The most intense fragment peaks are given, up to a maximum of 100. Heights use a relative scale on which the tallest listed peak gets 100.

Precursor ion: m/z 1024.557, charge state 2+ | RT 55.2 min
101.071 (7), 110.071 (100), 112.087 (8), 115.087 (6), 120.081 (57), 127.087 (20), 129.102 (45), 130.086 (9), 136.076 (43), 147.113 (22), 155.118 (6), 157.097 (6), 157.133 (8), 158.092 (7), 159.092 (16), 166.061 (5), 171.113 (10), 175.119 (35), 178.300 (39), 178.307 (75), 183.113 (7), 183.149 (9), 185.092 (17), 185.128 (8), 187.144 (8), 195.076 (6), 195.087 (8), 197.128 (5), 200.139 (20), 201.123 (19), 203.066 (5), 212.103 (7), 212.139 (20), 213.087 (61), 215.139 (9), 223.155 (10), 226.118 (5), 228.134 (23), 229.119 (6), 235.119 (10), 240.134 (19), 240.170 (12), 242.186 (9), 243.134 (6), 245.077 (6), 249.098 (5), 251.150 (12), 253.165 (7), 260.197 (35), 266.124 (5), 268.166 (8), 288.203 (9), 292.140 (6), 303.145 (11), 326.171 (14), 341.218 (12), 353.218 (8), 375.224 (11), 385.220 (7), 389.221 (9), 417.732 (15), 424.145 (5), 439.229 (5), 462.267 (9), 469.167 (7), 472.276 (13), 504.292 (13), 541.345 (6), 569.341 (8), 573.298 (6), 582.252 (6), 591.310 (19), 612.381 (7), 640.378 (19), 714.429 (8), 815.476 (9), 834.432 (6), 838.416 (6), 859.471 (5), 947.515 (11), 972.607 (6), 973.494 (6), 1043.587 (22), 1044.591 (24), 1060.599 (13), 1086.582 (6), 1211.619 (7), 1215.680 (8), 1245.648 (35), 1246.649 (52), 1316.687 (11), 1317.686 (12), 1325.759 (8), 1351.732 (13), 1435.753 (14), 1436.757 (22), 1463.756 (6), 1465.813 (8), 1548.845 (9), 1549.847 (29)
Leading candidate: ALYRPITLDSDAFLPDIK (0.99)
Modified residues: none; Elemental formula: C95H150N22O28; Matched intensity: 34%; Bond coverage: 12 of 17; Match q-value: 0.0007; Protein: Transferrin-like domain-containing protein (O3P69_000894, A0AAW0UVA1); Residues the ladder does not order: A1-L2, Y3-R4, P5-I6, L8-D9, S10-D11
Fragment assignments: 147.113 = y1+ +K, 260.197 = y2+ +I, 375.224 = y3+ +D, 472.276 = y4+ +P, 185.128 = b2+ +AL, 504.292 = b4+ +YR, 714.429 = b6+ +PI, 815.476 = b7+ +T, 1043.587 = b9+ +LD, 1245.648 = b11+ +SD, 1316.687 = b12+ +A, 1463.756 = b13+ +F, 129.102 = y1-H2O+, 130.086 = y1-NH3+, 242.186 = y2-H2O+, 157.133 = a2+, 1435.753 = a13+, 326.171 = internal-LPD, 112.087 = immonium R-NH3, 120.081 = immonium F, 136.076 = immonium Y, 1044.591 = b9+ isotope, 1246.649 = b11+ isotope, 1317.686 = b12+ isotope, 1436.757 = a13+ isotope

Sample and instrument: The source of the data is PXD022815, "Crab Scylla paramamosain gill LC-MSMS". The biological source of the sample is Scylla paramamosain. Proteolytic enzyme: trypsin. Instrument used: Orbitrap Fusion Lumos. Fragmentation used: HCD.